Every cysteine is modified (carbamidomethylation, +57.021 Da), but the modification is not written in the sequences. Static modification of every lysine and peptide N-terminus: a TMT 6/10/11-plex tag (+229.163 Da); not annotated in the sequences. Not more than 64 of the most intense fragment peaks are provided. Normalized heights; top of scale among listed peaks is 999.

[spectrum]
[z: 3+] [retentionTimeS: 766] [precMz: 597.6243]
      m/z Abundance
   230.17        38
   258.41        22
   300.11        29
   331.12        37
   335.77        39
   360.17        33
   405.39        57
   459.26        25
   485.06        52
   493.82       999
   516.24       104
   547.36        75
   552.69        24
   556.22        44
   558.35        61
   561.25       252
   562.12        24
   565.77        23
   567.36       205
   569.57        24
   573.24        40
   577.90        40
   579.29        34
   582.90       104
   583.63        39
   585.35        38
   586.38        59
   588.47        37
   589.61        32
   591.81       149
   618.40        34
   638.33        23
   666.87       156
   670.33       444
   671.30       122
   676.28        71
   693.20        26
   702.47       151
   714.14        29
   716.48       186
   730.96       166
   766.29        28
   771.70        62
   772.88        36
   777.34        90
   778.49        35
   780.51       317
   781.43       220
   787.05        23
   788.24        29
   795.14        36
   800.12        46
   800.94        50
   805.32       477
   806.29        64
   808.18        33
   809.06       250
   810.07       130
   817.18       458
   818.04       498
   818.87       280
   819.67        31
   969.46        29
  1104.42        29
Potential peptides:
1. TGQCECRPNVQGR - high
PTMs: only the fixed ones
Formula: C67[13C]4H120N25[15N]O24S2
Precursor error: -0.2 ppm
Explained intensity: 58%
Cleavages seen: 11 of 12
Protein: Laminin subunit alpha-2 (Lama2, Q60675)
Residues: 930-942
Measured neutral mass: 1789.851 Da
Residues the ladder does not order: C6-R7
Peak identities: [(331.12, "b1+"), (335.77, "y6++"), (459.26, "y4+"), (493.82, "y8++"), (516.24, "b3+"), (556.22, "y5-NH3+"), (558.35, "y9++"), (561.25, "b7++"), (573.24, "y5+"), (591.81, "p-H2O+++"), (638.33, "y10++"), (666.87, "b9++"), (670.33, "y6+"), (671.30, "y6+ isotope"), (676.28, "b4+"), (702.47, "y11++"), (716.48, "b10++"), (730.96, "y12++"), (777.34, "a5+"), (780.51, "b11++"), (805.32, "b5+"), (806.29, "b5+ isotope"), (809.06, "b12++")]

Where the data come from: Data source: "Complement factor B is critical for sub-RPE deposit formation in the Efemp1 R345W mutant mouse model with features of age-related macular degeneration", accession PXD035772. The sample was obtained from Mus musculus. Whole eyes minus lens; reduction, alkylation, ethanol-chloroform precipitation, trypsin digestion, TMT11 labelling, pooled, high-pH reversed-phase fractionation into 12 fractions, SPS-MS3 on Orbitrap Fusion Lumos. Proteolysis: trypsin. Instrument used: Orbitrap Fusion Lumos. Fragmentation used: CID. MS2 resolution: low (0.5 m/z tolerance).